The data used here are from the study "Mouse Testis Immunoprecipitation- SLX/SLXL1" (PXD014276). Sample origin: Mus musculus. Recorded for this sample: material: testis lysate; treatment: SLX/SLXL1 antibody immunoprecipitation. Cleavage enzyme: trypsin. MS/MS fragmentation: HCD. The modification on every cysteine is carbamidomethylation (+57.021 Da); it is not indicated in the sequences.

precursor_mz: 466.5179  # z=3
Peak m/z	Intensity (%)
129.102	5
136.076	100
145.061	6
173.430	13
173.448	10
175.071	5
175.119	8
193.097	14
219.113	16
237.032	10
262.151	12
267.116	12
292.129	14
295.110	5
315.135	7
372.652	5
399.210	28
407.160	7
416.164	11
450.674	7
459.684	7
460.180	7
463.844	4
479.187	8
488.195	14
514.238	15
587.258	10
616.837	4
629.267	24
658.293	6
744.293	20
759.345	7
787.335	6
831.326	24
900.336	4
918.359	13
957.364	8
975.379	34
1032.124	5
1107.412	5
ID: AGYMGSSDDDHSR, probability 0.99
Modified residues: none | Explained intensity: 76% | Cleavages seen: 10 of 12 | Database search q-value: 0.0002 | Protein match: Tudor domain-containing protein 6 (Tdrd6, P61407) | Taxon: Mus musculus | Precursor neutral mass: 1396.532 Da | Order not shown by the fragments: A1-Y3
Interpreted peaks:
y1: 175.12
y2: 262.15
y3: 399.21
y4: 514.24
y5: 629.27
y5²⁺: 315.14
y6: 744.29
y6²⁺: 372.65
y7: 831.33
y7²⁺: 416.16
y8: 918.36
y8²⁺: 459.68
y9: 975.38
y9²⁺: 488.20
b3: 292.13
y7-H2O²⁺: 407.16
y8-H2O: 900.34
y8-H2O²⁺: 450.67
y9-H2O: 957.36
y9-H2O²⁺: 479.19
int(GS): 145.06
int(SS): 175.07
int(YM-CO): 267.12
int(YM): 295.11
Imm-Y: 136.08